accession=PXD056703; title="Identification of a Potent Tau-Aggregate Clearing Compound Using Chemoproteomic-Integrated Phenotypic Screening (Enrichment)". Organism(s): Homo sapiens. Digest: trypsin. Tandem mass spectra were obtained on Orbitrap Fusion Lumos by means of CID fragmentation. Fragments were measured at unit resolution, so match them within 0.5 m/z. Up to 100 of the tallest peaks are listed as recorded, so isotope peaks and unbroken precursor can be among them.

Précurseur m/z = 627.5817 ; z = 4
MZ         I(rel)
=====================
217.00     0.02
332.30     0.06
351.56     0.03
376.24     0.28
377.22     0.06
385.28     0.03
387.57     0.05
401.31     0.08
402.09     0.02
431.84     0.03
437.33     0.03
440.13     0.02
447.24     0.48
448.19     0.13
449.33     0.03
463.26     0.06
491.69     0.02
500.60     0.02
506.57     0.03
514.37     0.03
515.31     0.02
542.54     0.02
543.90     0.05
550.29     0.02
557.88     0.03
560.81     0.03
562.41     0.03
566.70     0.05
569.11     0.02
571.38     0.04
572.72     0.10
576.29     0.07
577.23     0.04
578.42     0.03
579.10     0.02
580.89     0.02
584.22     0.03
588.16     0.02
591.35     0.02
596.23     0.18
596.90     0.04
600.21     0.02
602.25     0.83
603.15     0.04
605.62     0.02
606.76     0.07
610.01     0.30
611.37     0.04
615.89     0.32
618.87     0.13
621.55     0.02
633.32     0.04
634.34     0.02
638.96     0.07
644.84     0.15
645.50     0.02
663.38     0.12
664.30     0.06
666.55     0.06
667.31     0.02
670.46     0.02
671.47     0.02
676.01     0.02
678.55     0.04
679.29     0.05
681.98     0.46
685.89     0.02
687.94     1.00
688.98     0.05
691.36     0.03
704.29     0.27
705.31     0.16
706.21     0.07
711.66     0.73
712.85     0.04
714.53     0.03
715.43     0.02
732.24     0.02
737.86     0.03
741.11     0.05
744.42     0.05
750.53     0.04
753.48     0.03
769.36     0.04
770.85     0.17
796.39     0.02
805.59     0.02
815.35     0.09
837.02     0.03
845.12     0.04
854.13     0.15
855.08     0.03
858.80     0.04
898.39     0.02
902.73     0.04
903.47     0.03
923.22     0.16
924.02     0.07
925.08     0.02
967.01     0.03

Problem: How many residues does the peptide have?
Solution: Peptide length = 19 residues.

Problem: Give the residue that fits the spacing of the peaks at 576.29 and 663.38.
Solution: The spacing of 87.09 matches serine (S), whose residue mass is 87.03.

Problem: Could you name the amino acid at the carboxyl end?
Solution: K, lysine.

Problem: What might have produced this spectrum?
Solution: VAHEPVAPPEDK[TMT6plex]ESESEAK[TMT6plex]
Probability correct: 0.99
Close rivals: none close

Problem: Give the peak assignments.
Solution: 376.24: y1, 447.24: y2, 576.29: y3, 663.38: y4, 854.13: y11++, 602.25: y12+++, 633.32: b6, 704.29: b7, 401.31: b8++, 898.39: b9, 815.35: b13++, 572.72: b14+++, 923.22: b15++, 615.89: b15+++, 644.84: b16+++, 687.94: b17+++, 711.66: b18+++, 596.23: y12-H2O+++ or y12-NH3+++, 377.22: y1 M+1, 448.19: y2 M+1, 664.30: y4 M+1

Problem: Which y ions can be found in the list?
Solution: y1, y2, y3, y4, y11 and y12.